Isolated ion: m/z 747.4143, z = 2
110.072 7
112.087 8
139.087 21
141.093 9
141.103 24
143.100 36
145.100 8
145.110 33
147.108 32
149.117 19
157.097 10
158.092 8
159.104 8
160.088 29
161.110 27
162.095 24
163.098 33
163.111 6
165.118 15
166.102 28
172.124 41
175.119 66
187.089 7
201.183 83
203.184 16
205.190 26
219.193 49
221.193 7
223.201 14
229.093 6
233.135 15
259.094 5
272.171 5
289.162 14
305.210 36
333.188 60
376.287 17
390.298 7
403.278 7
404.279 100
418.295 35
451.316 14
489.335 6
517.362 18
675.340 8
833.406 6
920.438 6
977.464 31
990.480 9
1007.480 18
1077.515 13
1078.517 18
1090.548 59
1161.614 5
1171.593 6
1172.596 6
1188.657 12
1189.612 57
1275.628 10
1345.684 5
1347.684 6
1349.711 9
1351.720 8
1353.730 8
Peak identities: 112.087 R-NH3 immonium, 158.092 y1-NH3, 175.119 y1, 305.210 tag ion, 333.188 y3, 376.287 a1, 404.279 b1, 517.362 b2, 675.340 y6, 833.406 y8, 920.438 y9, 977.464 y10, 1090.548 y11
Likeliest peptide: [iTRAQ8plex]-VIGSGTNLDSAR
Chance of being right: 99%
Molecular formula: C55[13C]7H108N19[15N]O22 | Bond coverage: 7 of 11 | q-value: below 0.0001 | Observed mass: 1492.814 Da

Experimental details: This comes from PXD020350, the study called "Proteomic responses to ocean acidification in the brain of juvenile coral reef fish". Sample organism: Acanthochromis polyacanthus. Sample conditions: material: whole brain; time: juvenile, 5 weeks old; extract: protein, tryptic peptides, SCX fractionated; mixed channels: control and elevated CO2 (short-term, long-term, inter-generational) for sensitive and tolerant parental phenotypes. The protein sample was treated with trypsin for digestion. Spectra were acquired on Q Exactive HF.